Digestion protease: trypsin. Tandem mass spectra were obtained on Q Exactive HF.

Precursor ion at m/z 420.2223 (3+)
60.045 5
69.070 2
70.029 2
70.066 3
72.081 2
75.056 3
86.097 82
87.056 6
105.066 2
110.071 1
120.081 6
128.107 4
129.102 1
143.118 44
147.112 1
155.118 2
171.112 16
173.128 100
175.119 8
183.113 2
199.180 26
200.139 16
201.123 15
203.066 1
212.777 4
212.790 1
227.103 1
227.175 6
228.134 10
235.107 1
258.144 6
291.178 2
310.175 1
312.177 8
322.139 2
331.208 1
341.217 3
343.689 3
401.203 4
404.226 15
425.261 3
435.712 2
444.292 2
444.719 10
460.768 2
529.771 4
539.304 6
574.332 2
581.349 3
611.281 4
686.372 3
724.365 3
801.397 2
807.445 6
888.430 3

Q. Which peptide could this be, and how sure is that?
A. SIGISN[+0.9840]FNIHR
Posterior probability: 99%

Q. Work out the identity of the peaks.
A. {"a1": 60.045, "Imm-L/I": 86.097, "Imm-N": 87.056, "Imm-H": 110.071, "Imm-F": 120.081, "internal IG-CO": 143.118, "internal IG": 171.112, "a2": 173.128, "y1": 175.119, "b2-H2O": 183.113, "internal NI-CO": 200.139, "b2": 201.123, "internal SN[+0.9840]": 203.066, "internal NI": 228.134, "b3": 258.144, "y2": 312.177, "y5++": 343.689, "y6++": 401.203, "y3": 425.261, "y7-H2O++": 435.712, "y7++": 444.719, "y9++": 529.771, "y4": 539.304, "y5": 686.372, "y6": 801.397, "y7": 888.430}

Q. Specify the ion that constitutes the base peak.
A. The identity of the m/z 173.128 peak is a2: the first 2 residues (SI), charge 1+, minus CO.

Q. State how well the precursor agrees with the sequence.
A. The calculated m/z comes out at 420.2228, for an error of -1.2 ppm.

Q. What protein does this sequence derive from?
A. Alcohol dehydrogenase (NADP ) (CNAG_01896, J9VUF9), residues 165 to 175.

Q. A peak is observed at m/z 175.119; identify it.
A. The signal at m/z 175.119 corresponds to y1, namely the last residue (R), charge 1+.